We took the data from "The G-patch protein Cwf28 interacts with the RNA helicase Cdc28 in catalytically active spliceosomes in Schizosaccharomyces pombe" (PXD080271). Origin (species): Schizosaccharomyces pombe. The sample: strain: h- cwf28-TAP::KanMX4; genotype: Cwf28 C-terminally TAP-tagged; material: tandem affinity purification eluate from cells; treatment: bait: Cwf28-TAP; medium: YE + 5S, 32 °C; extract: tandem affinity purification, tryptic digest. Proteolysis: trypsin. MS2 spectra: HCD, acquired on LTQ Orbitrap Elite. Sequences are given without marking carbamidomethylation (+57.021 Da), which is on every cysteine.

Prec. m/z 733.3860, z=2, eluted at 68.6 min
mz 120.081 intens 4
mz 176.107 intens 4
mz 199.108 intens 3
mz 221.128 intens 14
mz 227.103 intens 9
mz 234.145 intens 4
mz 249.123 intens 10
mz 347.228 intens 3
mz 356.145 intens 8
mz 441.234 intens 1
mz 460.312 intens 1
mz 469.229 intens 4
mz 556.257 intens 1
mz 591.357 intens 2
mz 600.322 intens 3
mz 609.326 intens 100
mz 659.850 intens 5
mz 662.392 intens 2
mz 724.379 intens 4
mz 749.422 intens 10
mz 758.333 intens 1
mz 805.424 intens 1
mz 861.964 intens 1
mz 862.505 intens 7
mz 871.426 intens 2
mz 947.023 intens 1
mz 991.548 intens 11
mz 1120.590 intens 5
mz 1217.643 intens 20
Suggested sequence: FTPEEISAMILSK [near certain]
Mods: none | Intensity explained: 95% | From protein: Endoplasmic reticulum chaperone BiP (bip1, P36604) | Taxon: Schizosaccharomyces pombe | Order not shown by the fragments: S12-K13
Peak labels: 120.081 imm(F), 199.108 internal TP, 221.128 a2, 227.103 internal PE, 234.145 y2, 249.123 b2, 347.228 y3, 356.145 internal PEE, 460.312 y4, 469.229 internal PEEI, 556.257 internal PEEIS, 591.357 y5, 600.322 y11-H2O^2+, 609.326 y11^2+, 659.850 y12^2+, 662.392 y6, 724.379 p-H2O^2+, 749.422 y7, 862.505 y8, 991.548 y9, 1120.590 y10, 1217.643 y11